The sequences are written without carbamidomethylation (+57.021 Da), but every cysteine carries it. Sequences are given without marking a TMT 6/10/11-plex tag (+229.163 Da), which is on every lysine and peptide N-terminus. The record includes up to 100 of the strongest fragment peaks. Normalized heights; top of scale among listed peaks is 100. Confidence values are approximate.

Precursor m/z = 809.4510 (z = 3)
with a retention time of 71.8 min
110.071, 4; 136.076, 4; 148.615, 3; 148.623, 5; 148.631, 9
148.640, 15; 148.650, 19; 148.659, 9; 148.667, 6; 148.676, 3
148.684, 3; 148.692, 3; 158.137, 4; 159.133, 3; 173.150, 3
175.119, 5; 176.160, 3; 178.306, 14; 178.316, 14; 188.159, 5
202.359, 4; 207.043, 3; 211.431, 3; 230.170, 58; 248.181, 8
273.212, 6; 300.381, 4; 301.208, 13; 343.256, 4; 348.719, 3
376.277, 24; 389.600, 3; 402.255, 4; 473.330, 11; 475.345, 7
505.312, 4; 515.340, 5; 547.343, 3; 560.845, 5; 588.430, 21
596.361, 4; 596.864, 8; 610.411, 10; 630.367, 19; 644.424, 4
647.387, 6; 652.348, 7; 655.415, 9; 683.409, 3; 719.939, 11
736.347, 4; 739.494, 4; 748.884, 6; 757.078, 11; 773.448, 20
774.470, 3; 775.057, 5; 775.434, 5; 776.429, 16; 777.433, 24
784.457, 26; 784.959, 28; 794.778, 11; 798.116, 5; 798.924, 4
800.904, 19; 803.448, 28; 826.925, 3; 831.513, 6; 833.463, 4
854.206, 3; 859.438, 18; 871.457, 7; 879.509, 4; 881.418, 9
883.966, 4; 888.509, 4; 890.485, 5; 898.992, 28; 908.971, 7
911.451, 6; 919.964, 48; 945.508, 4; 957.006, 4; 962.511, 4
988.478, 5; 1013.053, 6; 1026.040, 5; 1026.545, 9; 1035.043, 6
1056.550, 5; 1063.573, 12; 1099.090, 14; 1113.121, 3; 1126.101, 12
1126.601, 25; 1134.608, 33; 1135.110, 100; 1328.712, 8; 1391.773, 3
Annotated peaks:
376.277 → y1 +K
475.345 → y2 +V
588.430 → y3 +I
831.513 → y6 +GAD
644.424 → y8^2+ +KV
719.939 → y9^2+ +E(+21.98)
784.457 → y10^2+ +E
898.992 → y12^2+ +ND
1013.053 → y14^2+ +LD
1063.573 → y15^2+ +T
301.208 → b1 +A
402.255 → b2 +T
515.340 → b3 +L
630.367 → b4 +D
859.438 → b6 +ND
988.478 → b7 +E
748.884 → b9^2+ +E(+21.98)K
826.925 → b11^2+ +VG
919.964 → b13^2+ +AD
1026.040 → b15^2+ +IV
833.463 → y11-NH3^2+
890.485 → y12-NH3^2+
911.451 → b13-NH3^2+
273.212 → a1
803.448 → precursor-H2O^3+
230.170 → whole tag
784.959 → y10^2+ isotope
1026.545 → b15^2+ isotope
Assignment: ATLDNDEEKVGADIVK, carrying a sodium ion in place of a proton (+21.982 Da) at an undetermined site, probability 90%
Source protein: Chaperonin 60 subunit beta 1, chloroplastic (CPN60B1, P21240) | Species: Arabidopsis thaliana | Precursor neutral mass: 2425.331 Da

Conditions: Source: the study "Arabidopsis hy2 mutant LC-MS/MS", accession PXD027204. organism=Arabidopsis thaliana. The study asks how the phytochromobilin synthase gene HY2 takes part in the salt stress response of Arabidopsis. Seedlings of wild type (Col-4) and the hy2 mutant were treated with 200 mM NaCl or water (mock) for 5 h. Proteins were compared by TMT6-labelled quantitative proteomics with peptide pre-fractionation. Sample details: strain: Col-4; material: seedlings; genotype: wild type; medium: half-strength Murashige and Skoog, 1% sucrose, agar; fraction: 5. Peptides were generated by digestion with trypsin. Measured on Orbitrap Fusion Lumos (HCD).